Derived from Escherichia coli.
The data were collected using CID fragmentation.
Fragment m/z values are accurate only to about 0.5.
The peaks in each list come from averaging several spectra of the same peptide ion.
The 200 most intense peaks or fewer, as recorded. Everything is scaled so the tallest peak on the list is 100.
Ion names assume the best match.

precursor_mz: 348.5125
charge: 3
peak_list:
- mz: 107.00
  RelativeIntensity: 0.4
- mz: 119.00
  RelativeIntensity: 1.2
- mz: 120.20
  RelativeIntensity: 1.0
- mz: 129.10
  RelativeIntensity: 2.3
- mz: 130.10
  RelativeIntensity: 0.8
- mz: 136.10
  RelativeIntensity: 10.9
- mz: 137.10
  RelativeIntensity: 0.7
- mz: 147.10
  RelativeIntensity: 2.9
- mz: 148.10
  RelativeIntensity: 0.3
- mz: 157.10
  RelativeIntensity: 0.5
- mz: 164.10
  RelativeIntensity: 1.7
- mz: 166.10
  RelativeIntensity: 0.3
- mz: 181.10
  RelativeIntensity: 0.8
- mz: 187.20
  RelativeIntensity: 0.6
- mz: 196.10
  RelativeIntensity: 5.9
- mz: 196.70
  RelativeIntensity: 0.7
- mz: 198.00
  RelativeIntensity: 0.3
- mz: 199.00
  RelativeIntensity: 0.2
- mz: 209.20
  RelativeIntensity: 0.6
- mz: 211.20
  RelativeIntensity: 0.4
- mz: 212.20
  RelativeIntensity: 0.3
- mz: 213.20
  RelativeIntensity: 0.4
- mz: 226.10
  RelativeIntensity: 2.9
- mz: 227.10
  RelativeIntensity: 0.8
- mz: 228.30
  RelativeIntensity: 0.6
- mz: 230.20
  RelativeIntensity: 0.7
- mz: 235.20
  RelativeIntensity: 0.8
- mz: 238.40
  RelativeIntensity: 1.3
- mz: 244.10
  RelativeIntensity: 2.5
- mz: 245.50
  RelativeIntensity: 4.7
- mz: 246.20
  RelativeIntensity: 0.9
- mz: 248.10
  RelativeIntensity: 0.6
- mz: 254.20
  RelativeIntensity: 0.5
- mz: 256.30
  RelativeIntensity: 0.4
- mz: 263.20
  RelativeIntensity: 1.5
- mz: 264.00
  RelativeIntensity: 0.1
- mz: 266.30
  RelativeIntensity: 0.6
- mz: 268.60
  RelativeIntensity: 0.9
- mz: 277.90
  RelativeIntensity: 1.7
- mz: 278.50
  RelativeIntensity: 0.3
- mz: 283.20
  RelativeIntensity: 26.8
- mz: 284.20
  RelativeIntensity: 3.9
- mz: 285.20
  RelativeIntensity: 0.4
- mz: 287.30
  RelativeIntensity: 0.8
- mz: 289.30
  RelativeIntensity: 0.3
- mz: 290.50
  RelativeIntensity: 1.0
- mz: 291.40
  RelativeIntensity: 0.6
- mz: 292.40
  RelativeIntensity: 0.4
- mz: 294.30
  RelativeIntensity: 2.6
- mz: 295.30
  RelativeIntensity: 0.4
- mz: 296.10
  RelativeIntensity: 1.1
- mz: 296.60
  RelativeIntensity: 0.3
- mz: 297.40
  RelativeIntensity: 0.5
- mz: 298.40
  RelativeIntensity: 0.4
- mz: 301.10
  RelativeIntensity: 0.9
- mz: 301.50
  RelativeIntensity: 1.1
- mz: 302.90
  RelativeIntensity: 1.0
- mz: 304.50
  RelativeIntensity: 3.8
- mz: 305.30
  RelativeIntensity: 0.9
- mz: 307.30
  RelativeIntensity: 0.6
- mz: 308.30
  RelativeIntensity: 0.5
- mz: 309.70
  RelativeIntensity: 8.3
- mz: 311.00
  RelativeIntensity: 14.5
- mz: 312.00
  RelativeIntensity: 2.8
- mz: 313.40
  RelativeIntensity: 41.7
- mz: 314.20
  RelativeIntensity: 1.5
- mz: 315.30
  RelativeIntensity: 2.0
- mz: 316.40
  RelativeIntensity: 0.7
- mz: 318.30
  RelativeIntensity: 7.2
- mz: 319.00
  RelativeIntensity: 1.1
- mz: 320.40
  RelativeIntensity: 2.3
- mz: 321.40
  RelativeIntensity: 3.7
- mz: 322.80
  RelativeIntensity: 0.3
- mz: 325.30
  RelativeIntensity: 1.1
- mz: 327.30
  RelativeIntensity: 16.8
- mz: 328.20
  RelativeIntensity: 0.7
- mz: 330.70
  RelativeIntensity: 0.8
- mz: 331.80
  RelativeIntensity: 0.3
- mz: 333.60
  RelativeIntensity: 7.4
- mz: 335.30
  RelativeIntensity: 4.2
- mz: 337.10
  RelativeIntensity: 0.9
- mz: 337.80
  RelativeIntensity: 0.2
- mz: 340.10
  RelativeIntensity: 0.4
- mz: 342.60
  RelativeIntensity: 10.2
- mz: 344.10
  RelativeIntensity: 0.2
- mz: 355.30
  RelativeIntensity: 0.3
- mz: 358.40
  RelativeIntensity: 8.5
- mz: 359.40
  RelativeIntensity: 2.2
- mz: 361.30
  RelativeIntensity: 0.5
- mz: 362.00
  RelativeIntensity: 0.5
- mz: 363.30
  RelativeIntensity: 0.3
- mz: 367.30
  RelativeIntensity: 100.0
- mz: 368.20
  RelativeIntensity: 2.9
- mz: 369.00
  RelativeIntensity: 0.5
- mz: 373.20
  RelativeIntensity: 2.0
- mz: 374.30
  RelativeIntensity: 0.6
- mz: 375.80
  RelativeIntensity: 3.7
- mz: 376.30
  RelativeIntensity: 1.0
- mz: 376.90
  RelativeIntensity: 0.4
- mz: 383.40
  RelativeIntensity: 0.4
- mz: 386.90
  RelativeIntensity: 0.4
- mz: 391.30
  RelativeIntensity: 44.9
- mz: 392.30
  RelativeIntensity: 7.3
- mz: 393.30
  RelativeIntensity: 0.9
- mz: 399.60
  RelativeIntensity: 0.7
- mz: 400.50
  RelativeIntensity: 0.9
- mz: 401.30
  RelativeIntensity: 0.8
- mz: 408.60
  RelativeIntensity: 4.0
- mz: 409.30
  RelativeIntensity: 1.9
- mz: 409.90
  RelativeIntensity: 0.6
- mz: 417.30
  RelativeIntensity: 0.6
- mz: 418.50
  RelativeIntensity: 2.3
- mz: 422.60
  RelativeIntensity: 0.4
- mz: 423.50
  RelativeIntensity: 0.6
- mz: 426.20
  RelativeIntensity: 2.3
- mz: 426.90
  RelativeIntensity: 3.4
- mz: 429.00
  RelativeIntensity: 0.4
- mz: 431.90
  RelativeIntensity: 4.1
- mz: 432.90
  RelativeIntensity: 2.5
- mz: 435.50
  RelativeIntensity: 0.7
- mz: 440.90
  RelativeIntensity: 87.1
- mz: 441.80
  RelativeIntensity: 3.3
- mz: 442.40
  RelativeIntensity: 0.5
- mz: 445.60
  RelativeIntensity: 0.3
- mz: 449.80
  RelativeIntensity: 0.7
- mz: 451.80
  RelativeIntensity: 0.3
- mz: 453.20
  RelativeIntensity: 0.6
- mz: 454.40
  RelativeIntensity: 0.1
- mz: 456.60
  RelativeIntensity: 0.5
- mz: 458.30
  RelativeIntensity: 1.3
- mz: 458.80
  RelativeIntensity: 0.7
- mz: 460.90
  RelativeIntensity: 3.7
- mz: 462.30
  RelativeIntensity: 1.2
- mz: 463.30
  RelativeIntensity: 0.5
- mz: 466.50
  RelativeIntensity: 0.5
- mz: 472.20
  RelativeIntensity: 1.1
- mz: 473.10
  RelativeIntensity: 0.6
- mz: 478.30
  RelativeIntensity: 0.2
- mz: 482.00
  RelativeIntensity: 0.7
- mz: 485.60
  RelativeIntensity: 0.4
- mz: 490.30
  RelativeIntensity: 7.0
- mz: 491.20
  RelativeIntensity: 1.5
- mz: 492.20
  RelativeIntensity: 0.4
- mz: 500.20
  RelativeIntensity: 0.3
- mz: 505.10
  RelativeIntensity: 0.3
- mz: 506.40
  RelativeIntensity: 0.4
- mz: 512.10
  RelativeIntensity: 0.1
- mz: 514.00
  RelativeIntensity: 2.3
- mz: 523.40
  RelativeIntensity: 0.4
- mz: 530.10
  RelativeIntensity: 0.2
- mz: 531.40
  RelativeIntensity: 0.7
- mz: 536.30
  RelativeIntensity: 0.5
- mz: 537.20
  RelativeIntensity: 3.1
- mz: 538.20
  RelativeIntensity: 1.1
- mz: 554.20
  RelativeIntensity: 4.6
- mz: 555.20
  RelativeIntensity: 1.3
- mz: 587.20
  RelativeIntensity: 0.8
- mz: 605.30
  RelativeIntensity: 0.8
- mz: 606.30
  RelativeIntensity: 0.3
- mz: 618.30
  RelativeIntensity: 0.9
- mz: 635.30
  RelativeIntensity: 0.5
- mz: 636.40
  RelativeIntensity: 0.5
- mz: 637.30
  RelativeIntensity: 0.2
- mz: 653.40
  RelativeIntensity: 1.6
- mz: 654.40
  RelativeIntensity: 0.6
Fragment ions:
147.10  y1
391.30  y3
490.30  y4
309.70  y5^2
367.30  y6^2
440.90  y7^2
311.00  b2
426.20  b3
554.20  b4
327.30  b5^2
375.80  b6^2
129.10  y1-H2O
373.20  y3-H2O
358.40  y6-H2O^2
283.20  a2
342.60  precursor-H2O^3
136.10  imm Y
374.30  y3-H2O isotope
392.30  y3 isotope
491.20  y4 isotope
555.20  b4 isotope
Proposed peptide: YFDKVPM(ox)K
Certainty: 99%
Modified residues: oxidation on M7 | Formula: C49H74N10O13S | Bond coverage: 7 of 7 | Organism: Escherichia coli